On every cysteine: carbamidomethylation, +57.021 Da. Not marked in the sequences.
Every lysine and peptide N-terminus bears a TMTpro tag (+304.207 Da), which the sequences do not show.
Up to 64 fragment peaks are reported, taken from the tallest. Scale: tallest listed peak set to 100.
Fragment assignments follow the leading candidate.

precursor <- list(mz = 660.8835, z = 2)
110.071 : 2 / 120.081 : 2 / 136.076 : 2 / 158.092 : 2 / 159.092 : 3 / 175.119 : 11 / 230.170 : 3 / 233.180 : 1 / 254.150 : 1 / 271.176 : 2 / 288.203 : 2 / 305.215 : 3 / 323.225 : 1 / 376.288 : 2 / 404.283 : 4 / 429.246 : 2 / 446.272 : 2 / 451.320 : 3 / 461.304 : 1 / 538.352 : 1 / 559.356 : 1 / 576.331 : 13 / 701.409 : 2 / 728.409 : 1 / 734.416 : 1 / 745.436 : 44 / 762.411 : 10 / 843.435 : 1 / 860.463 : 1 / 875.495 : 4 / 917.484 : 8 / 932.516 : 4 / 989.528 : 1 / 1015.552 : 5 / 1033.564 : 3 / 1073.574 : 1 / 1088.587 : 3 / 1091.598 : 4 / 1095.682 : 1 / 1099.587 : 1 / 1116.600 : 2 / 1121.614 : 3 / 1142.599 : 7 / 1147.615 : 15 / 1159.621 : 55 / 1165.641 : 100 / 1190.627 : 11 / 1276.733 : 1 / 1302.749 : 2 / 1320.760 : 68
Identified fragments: 175.119 -> y1 +R; 288.203 -> y2 +I; 446.272 -> y4 +GT; 559.356 -> y5 +L; 745.436 -> y6 +W; 860.463 -> y7 +D; 917.484 -> y8 +G; 404.283 -> b1 +V; 461.304 -> b2 +G; 576.331 -> b3 +D; 762.411 -> b4 +W; 875.495 -> b5 +L; 932.516 -> b6 +G; 1033.564 -> b7 +T; 158.092 -> y1-NH3; 271.176 -> y2-NH3; 429.246 -> y4-NH3; 728.409 -> y6-NH3; 843.435 -> y7-NH3; 1015.552 -> b7-H2O; 376.288 -> a1; 734.416 -> a4; 1320.760 -> parent; 159.092 -> imm(W); 305.215 -> cleaved tag
Proposed peptide: VGDWLGTIR [almost certain]
Mods: only the fixed ones | Formula: C54[13C]7H98N14[15N]2O16 | Calculated monoisotopic mass: 1319.7522 Da | Share of listed intensity explained: 47% | Cleavages seen: 8 of 8 | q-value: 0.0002 | Neutral mass: 1319.752 Da | Residues the ladder does not order: none

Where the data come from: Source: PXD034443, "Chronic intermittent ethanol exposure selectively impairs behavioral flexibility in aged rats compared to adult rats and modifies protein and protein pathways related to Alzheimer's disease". The sample material stems from Rattus norvegicus. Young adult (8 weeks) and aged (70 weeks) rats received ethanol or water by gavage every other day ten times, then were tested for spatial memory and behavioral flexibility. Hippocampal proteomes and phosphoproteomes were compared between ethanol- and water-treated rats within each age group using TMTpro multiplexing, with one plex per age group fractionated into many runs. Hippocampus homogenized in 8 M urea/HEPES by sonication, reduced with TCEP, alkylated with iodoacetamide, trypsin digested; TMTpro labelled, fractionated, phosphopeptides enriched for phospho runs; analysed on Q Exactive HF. The sample: material: hippocampus; time: young adult (8 weeks old at start); tmt mix: ethanol gavage and water gavage rats; fraction: 12. The protease here was trypsin. Spectra from Q Exactive HF.